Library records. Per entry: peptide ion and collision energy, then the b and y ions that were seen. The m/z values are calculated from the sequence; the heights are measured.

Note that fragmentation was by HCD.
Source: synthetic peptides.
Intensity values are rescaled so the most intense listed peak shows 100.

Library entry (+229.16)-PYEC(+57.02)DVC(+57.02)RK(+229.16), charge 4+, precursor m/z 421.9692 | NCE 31
266.69	2	y2 2+
346.71	5	y3 2+
356.18	1	y6 3+
376.28	19	y1
396.24	43	y4 2+
453.76	29	y5 2+
490.29	22	b2
533.77	62	y6 2+
598.29	100	y7 2+
619.33	4	b3
679.82	1	y8 2+

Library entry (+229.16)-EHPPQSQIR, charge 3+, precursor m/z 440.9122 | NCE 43
175.12	36	y1
248.64	5	b2 2+
297.17	5	b3 2+
359.21	100	b1
364.71	13	y6 2+
413.23	4	y7 2+
496.27	60	b2
503.29	23	y4
631.35	25	y5
728.40	53	y6
825.46	6	y7

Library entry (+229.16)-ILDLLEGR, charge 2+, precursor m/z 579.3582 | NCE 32
175.12	19	y1
232.14	88	y2
343.25	28	b1
361.18	4	y3
456.34	11	b2
474.27	4	y4
571.37	100	b3
587.35	85	y5
684.45	35	b4
702.38	11	y6
797.53	32	b5
815.46	30	y7
926.58	53	b6
983.60	10	b7

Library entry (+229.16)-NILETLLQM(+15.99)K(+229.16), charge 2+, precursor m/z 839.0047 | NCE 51
344.21	100	b1
376.28	12	y1
457.30	46	b2
570.38	26	b3
699.42	29	b4
800.47	15	b5
913.56	3	b6

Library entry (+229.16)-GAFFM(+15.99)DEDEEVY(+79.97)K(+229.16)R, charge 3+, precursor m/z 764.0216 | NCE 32
120.08	6	imm F
175.12	37	y1
266.69	6	y2 2+
287.19	9	b1
358.23	17	b2
388.21	11	y3 2+
437.74	36	y4 2+
502.26	23	y5 2+
505.30	30	b3
532.38	3	y2
566.78	100	y6 2+
624.30	18	y7 2+
652.37	26	b4
688.82	56	y8 2+
746.33	16	y9 2+
775.41	7	y3
799.40	9	b5
874.47	5	y4
893.38	5	y11 2+
914.43	16	b6
966.92	3	y12 2+
1043.47	6	b7
1058.47	14	b13 2+
1158.50	15	b8
1287.54	5	b9
1416.58	4	b10

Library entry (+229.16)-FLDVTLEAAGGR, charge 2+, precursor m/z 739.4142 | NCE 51
175.12	36	y1
232.14	6	y2
289.16	9	y3
360.20	8	y4
377.24	39	b1
431.24	23	y5
490.32	14	b2
560.28	3	y6
605.35	100	b3
673.36	3	y7
704.42	22	b4
774.41	4	y8
805.47	18	b5
873.48	8	y9
918.55	3	b6
988.51	2	y10